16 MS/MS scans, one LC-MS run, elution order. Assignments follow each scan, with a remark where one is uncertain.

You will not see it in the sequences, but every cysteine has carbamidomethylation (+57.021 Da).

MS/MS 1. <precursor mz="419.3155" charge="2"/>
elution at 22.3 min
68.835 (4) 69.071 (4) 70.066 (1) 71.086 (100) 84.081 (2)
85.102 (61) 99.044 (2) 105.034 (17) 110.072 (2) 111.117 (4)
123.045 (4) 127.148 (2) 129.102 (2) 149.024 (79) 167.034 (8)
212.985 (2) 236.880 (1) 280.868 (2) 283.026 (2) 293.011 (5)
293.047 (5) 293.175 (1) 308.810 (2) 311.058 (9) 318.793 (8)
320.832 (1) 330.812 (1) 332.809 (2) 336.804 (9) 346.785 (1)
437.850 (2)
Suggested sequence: no reliable match

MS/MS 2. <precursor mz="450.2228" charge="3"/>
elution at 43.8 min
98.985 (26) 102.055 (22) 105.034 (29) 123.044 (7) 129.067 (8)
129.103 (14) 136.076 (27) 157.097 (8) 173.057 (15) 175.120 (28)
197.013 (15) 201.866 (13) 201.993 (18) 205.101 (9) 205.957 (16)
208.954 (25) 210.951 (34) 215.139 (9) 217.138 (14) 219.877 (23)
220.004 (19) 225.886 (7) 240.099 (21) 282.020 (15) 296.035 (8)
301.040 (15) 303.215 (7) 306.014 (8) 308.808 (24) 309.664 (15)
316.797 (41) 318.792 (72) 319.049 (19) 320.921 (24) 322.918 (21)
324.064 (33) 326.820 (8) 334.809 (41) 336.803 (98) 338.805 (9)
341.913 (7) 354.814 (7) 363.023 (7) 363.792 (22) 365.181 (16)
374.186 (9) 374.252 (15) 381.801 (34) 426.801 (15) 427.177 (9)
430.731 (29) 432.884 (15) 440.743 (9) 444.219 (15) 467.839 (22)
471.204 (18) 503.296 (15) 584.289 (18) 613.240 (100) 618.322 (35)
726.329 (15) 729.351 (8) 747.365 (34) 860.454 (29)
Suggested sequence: QQTMLEDEAKR - 0.99
Fragment assignments: imm(E) at 102.055, y1 at 175.120, b2-17 at 240.099, y2 at 303.215, y5^2 at 309.664, y6-18^2 at 365.181, y6^2 at 374.186, y3 at 374.252, y7^2 at 430.731, prec-18^3 at 444.219, b4-18 at 471.204, y4 at 503.296, b5-18 at 584.289, y5 at 618.322, y6-18 at 729.351, y6 at 747.365, y7 at 860.454

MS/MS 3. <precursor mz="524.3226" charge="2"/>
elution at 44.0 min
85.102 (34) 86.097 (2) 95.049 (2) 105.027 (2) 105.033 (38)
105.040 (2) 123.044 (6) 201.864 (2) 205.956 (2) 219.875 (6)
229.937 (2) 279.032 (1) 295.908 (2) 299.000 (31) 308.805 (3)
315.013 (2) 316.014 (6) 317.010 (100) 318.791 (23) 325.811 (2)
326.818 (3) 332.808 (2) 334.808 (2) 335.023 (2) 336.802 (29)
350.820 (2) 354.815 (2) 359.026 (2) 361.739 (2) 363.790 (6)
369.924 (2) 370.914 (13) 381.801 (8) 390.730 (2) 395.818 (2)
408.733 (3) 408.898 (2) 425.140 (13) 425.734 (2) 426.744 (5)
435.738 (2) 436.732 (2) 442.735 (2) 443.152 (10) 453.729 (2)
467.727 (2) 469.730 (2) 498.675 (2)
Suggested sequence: unassigned

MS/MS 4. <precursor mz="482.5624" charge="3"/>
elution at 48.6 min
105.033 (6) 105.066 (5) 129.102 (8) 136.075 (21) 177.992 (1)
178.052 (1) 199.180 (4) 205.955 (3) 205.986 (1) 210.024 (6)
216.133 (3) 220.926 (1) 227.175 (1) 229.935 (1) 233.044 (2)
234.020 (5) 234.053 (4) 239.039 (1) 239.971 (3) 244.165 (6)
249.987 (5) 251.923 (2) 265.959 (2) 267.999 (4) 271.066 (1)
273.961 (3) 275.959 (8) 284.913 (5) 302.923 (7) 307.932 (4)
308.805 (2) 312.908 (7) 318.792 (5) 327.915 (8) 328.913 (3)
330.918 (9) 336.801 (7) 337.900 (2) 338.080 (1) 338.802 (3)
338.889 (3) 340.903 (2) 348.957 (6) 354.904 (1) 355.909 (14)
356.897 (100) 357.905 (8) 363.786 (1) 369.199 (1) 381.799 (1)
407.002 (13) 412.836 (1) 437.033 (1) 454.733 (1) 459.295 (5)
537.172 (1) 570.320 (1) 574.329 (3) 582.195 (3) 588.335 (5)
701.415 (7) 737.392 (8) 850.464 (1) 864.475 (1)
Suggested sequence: SCGNYYLESKPK - 0.90
Fragment assignments: y1-18 at 129.102, imm(Y) at 136.075, y2 at 244.165, y4 at 459.295, y5-18 at 570.320, b5 at 582.195, y5 at 588.335, y6 at 701.415, y7 at 864.475

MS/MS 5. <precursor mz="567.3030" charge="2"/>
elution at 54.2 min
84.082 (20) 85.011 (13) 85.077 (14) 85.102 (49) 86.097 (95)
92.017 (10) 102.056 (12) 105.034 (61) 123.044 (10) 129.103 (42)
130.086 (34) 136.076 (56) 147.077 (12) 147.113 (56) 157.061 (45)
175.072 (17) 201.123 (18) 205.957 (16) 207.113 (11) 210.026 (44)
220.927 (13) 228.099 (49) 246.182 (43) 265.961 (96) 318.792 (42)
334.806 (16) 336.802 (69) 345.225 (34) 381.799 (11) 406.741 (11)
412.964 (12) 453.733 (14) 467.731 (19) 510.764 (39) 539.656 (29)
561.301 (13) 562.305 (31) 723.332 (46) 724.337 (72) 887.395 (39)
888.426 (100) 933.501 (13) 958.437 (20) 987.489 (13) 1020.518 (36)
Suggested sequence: ISMDRVGEVK - 0.90
Fragment assignments: imm(K-17) at 84.082, imm(L/I) at 86.097, imm(E) at 102.056, y1-18 at 129.103, y1-17 at 130.086, y1 at 147.113, b2 at 201.123, y2 at 246.182, y9^2 at 510.764, b8 at 888.426, b9 at 987.489, y9 at 1020.518

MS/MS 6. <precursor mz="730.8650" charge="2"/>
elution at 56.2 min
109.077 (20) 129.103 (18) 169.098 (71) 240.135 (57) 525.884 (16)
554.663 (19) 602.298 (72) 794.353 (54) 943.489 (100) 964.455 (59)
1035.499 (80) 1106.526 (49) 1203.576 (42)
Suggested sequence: VSAPAAGIDADSTASK - 0.90
Fragment assignments: y1-18 at 129.103, b2-18 at 169.098, b3-18 at 240.135, y13^2 at 602.298, y8 at 794.353, y10 at 964.455, y11 at 1035.499, y12 at 1106.526, y13 at 1203.576

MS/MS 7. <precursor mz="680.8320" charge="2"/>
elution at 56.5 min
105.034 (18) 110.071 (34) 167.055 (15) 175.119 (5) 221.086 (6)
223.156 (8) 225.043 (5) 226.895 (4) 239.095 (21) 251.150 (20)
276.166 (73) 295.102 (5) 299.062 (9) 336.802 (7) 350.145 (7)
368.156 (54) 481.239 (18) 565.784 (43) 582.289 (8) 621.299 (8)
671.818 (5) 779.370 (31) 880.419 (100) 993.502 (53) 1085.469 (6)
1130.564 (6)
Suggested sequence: TEHLTSAMVDTR - 0.99
Fragment assignments: imm(H) at 110.071, y1 at 175.119, int(HL-28) at 223.156, int(HL) at 251.150, y2 at 276.166, b3-18 at 350.145, b3 at 368.156, b4 at 481.239, y10^2 at 565.784, b5 at 582.289, y5 at 621.299, prec-18^2 at 671.818, y7 at 779.370, y8 at 880.419, y9 at 993.502, y10 at 1130.564

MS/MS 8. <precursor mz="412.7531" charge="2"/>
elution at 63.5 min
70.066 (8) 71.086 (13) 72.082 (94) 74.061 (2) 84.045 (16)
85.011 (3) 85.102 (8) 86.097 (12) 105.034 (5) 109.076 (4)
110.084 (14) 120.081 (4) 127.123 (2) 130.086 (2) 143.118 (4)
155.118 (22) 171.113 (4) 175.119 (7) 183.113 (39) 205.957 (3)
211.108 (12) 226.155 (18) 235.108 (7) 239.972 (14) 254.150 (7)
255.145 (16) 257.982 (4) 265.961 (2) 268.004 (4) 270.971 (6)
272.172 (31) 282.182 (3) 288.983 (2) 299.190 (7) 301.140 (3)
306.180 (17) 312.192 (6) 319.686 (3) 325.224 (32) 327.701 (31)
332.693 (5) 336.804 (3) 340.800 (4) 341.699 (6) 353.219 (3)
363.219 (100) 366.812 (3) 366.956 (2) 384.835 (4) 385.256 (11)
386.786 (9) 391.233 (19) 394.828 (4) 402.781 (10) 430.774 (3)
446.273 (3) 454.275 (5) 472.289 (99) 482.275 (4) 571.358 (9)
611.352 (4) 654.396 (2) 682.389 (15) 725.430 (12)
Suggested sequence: VPVASVPR - 0.40; else none of these - 0.60
Fragment assignments: imm(P) at 70.066, imm(V) at 72.082, y1 at 175.119, y2-17 at 255.145, y2 at 272.172, y6-17^2 at 306.180, y7^2 at 363.219, y6-17 at 611.352, y7 at 725.430

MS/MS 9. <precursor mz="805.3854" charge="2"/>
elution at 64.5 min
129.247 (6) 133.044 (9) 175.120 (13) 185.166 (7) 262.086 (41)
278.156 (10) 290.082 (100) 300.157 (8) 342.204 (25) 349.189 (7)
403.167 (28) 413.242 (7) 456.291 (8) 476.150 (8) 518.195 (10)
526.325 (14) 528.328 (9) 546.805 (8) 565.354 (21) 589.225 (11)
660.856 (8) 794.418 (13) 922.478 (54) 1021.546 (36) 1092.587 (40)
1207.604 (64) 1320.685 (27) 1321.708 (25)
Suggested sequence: CEIDAVQNDKYVR - 0.99
Fragment assignments: a1 at 133.044, y1 at 175.120, a2 at 262.086, b2 at 290.082, int(IDA) at 300.157, b3 at 403.167, b4 at 518.195, y4 at 565.354, b5 at 589.225, y11^2 at 660.856, y6 at 794.418, y7 at 922.478, y8 at 1021.546, y9 at 1092.587, y10 at 1207.604, y11 at 1320.685

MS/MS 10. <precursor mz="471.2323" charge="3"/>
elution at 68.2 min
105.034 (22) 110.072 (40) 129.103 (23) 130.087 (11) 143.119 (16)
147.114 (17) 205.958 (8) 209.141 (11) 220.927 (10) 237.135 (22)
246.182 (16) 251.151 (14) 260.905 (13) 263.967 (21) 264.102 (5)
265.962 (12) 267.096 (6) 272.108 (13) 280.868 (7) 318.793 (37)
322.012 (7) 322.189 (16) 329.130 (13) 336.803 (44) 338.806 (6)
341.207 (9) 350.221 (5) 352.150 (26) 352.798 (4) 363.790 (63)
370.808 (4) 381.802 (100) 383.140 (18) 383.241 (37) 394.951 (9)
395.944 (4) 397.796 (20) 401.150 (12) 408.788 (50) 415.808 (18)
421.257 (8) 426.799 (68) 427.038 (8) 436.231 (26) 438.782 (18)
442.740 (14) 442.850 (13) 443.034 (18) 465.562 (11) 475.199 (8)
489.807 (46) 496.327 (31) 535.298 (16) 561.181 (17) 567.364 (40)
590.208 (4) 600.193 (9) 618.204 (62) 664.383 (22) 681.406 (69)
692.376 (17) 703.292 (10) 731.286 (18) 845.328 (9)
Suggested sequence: no peptide assigned

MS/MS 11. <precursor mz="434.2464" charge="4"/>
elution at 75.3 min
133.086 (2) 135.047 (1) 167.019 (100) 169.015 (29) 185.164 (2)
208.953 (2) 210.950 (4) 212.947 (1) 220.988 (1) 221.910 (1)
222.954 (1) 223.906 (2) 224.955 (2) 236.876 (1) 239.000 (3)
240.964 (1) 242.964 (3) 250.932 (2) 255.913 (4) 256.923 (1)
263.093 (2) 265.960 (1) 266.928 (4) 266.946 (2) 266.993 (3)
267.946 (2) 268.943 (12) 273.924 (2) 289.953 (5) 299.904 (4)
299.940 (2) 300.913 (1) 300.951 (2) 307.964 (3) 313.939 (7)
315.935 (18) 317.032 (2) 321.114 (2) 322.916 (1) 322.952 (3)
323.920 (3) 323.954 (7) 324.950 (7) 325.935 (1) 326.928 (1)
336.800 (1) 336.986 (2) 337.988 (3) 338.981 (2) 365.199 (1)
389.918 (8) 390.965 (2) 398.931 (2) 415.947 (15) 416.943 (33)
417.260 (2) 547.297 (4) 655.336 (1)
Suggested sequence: VLLVTDPRTDHQALR - 0.60; else none of these - 0.40
Fragment assignments: a2 at 185.164, y9^3 at 365.199, y9^2 at 547.297, y11^2 at 655.336

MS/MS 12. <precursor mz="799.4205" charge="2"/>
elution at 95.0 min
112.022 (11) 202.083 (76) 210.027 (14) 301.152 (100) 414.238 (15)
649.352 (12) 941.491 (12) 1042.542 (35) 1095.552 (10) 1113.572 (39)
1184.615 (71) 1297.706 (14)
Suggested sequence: SNVIAATATVAEWHK - 0.90
Fragment assignments: b2 at 202.083, b3 at 301.152, b4 at 414.238, y12^2 at 649.352, y8 at 941.491, y9 at 1042.542, y10-18 at 1095.552, y10 at 1113.572, y11 at 1184.615, y12 at 1297.706

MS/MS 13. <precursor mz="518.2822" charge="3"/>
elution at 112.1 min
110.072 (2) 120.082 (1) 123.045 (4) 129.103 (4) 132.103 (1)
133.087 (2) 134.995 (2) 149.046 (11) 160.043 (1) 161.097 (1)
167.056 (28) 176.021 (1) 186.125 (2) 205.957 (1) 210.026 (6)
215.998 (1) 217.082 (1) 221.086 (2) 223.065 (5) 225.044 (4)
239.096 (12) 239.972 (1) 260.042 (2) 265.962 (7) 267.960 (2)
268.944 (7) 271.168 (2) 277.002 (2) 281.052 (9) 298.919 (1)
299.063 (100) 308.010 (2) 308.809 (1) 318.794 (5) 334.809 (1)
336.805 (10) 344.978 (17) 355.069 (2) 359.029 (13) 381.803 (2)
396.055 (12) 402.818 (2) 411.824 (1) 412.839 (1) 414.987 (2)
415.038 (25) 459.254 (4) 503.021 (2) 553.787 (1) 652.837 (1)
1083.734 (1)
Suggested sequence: unidentified

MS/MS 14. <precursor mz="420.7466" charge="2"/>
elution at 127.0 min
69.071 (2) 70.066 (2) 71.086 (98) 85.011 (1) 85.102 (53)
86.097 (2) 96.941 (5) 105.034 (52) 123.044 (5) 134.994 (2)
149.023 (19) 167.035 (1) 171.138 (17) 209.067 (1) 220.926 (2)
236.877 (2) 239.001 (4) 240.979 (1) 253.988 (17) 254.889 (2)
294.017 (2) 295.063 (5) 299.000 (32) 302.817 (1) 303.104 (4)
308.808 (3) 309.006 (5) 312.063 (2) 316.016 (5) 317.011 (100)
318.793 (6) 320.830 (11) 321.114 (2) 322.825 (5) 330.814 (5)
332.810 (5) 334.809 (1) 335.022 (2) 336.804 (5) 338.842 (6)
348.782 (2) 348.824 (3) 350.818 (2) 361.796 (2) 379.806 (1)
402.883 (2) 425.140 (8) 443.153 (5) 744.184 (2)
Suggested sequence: none found

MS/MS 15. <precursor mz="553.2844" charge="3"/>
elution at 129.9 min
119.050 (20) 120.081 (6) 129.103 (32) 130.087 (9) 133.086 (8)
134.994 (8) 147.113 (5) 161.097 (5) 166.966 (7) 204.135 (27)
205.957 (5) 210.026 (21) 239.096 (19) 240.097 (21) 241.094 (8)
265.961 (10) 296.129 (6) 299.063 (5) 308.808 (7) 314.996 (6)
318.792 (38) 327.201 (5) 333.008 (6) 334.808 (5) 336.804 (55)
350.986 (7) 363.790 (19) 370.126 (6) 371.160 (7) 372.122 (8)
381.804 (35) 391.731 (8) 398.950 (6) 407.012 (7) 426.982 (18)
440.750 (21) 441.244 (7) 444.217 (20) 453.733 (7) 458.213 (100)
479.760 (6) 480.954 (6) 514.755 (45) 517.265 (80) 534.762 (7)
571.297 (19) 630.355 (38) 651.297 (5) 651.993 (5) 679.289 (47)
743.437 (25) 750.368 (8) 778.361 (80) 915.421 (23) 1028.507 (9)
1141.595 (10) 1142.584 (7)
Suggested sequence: MRDFEVHLLPSEGK - 0.99
Fragment assignments: imm(F) at 120.081, y1-18 at 129.103, y1-17 at 130.087, y1 at 147.113, y2 at 204.135, int(PSEG) at 371.160, y8^2 at 440.750, b7^2 at 458.213, b8^2 at 514.755, y5 at 517.265, b9^2 at 571.297, y6 at 630.355, a5 at 651.297, b5 at 679.289, y7 at 743.437, a6 at 750.368, b6 at 778.361, b7 at 915.421, b8 at 1028.507, b9 at 1141.595

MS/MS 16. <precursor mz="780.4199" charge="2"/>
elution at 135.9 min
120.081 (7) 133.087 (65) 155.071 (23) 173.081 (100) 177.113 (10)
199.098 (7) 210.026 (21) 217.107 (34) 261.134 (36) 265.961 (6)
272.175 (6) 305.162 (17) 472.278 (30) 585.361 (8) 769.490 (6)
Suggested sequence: QSFEDALALLPEVK - 0.60; else none of these - 0.40
Fragment assignments: imm(F) at 120.081, y4 at 472.278, y5 at 585.361, y7 at 769.490

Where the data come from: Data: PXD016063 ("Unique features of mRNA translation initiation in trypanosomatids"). The study covers Leishmania tarentolae and Trypanosoma cruzi strain CL Brener. The study determines the cryo-EM structure of the 43S pre-initiation complex from Trypanosoma cruzi and compares features with mammals. Mass spectrometry identified the protein composition of purified initiation complexes, including a kinetoplastid-specific DDX60-like helicase. Proteins precipitated with ammonium acetate in methanol, trypsin digested, analysed by nanoLC-MS/MS on a Q Exactive Plus with EASY-nLC 1000. The enzyme used for digestion was trypsin.